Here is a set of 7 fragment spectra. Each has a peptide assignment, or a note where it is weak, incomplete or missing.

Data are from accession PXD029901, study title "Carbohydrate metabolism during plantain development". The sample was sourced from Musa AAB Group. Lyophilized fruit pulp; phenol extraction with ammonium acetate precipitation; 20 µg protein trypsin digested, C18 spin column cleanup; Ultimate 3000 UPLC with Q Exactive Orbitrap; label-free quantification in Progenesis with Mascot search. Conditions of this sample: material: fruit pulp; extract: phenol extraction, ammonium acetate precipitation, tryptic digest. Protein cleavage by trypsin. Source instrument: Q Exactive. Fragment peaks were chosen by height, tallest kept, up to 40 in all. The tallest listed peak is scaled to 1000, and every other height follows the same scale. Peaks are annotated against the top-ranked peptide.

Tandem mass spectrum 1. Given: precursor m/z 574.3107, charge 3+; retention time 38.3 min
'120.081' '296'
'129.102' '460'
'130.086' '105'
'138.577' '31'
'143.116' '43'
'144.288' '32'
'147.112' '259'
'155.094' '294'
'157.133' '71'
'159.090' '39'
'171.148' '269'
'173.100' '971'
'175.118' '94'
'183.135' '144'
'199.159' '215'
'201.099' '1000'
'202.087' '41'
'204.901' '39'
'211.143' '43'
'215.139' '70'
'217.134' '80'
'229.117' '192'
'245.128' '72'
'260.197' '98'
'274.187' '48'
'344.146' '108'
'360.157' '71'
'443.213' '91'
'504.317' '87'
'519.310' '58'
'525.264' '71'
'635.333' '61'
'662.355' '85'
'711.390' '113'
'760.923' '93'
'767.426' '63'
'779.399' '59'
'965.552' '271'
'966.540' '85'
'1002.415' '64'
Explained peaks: {"147.112": "y1", "260.197": "y2", "504.317": "y4", "965.552": "y8", "711.390": "y12++", "760.923": "y13++", "129.102": "y1-H2O", "130.086": "y1-NH3", "779.399": "b14-NH3++", "344.146": "internal-VED", "360.157": "internal-DML", "443.213": "internal-VVED", "120.081": "imm(F)"}
Best candidate: AEVVEDIAKFDMLIK
Est. probability: 0.90
Measured neutral mass: 1719.910 Da

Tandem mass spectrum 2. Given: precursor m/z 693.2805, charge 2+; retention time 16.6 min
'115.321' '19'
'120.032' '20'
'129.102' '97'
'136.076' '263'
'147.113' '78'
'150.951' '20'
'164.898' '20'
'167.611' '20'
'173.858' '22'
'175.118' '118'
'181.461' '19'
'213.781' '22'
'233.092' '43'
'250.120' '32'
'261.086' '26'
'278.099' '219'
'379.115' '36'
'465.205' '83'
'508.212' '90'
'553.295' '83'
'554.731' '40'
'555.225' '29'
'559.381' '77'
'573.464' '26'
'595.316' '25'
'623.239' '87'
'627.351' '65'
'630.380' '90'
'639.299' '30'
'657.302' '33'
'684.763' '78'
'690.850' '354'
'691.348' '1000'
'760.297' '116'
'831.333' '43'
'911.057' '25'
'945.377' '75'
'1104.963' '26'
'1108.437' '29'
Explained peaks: none
Best candidate: unidentified
Measured neutral mass: 1384.546 Da

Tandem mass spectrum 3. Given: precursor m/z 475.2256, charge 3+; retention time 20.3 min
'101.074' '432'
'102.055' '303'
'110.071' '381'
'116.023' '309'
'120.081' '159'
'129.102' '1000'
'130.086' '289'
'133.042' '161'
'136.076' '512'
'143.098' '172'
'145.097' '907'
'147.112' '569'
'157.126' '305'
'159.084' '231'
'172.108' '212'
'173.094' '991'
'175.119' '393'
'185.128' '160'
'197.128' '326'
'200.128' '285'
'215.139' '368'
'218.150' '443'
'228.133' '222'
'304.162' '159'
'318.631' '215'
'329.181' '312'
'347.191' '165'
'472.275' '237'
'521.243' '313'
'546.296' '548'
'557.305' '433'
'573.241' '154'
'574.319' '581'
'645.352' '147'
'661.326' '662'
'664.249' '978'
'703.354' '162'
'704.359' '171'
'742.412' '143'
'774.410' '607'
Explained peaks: {"175.119": "y1", "304.162": "y2", "546.296": "y4", "661.326": "y5", "102.055": "imm(E)", "120.081": "imm(F)", "133.042": "imm(C(cam))"}
Best candidate: FVREC(cam)ADIEER
Est. probability: 0.75
Measured neutral mass: 1422.655 Da

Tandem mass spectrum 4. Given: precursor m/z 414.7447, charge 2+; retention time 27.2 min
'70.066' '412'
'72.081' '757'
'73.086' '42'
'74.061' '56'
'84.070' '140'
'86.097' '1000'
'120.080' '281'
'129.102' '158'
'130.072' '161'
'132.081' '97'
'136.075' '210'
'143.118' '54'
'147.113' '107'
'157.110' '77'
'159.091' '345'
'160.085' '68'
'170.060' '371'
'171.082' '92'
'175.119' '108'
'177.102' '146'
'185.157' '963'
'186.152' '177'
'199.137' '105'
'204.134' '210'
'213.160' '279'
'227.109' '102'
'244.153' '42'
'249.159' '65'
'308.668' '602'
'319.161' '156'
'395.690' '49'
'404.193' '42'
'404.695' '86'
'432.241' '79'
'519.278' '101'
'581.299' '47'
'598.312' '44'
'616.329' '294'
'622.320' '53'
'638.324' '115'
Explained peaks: {"147.113": "y1", "204.134": "y2", "319.161": "y3", "616.329": "y6", "308.668": "y6++", "213.160": "b2", "129.102": "y1-H2O", "598.312": "y6-H2O", "70.066": "imm(P)", "72.081": "imm(V)", "74.061": "imm(T)", "86.097": "imm(L/I)", "73.086": "imm(V) 13C"}
Best candidate: VIVTPDGK
Est. probability: 0.40
Measured neutral mass: 827.475 Da

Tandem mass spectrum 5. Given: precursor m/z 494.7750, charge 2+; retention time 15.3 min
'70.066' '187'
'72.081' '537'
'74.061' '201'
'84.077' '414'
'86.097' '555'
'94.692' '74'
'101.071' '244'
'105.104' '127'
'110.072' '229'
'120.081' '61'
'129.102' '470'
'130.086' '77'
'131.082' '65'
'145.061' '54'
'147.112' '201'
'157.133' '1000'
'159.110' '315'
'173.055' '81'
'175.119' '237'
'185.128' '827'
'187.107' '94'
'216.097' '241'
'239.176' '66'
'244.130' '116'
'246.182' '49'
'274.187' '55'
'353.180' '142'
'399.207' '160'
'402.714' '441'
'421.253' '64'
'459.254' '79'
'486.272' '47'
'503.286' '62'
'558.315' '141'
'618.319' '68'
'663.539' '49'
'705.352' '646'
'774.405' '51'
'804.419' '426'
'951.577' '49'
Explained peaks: {"147.112": "y1", "618.319": "y5", "705.352": "y6", "353.180": "y6++", "804.419": "y7", "402.714": "y7++", "459.254": "y8++", "185.128": "b2", "129.102": "y1-H2O", "130.086": "y1-NH3", "486.272": "y4-NH3", "157.133": "a2", "187.107": "internal-VS", "72.081": "imm(V)", "86.097": "imm(L/I)"}
Best candidate: ALVSDEARK
Est. probability: 0.95
Measured neutral mass: 987.535 Da

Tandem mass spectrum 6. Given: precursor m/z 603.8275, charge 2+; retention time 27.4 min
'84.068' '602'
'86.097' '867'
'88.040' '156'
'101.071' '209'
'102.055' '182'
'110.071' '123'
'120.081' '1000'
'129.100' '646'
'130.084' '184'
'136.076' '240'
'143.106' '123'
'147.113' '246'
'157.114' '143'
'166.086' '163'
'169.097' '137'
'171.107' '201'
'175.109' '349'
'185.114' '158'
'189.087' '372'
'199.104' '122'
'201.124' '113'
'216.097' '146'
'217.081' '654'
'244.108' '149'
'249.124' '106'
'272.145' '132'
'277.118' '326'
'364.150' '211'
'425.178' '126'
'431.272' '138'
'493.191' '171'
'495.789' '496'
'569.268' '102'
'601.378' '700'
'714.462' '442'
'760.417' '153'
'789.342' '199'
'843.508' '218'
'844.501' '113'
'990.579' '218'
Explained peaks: {"147.113": "y1", "714.462": "y6", "843.508": "y7", "277.118": "b2", "364.150": "b3", "493.191": "b4", "130.084": "y1-NH3", "249.124": "a2", "102.055": "imm(E)", "120.081": "imm(F)"}
Best candidate: FESEPSVKRK
Est. probability: 0.55
Measured neutral mass: 1205.640 Da

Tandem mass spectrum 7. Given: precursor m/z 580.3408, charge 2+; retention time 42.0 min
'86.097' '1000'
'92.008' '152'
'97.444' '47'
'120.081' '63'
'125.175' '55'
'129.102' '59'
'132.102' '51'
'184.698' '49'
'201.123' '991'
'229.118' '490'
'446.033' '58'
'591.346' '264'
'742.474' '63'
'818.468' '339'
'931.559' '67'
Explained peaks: {"591.346": "y5", "818.468": "y8", "931.559": "y9", "229.118": "b2", "129.102": "y1-H2O", "201.123": "a2", "86.097": "imm(L/I)", "120.081": "imm(F)"}
Best candidate: DLLGGLPFSLK
Est. probability: 0.75
Measured neutral mass: 1158.667 Da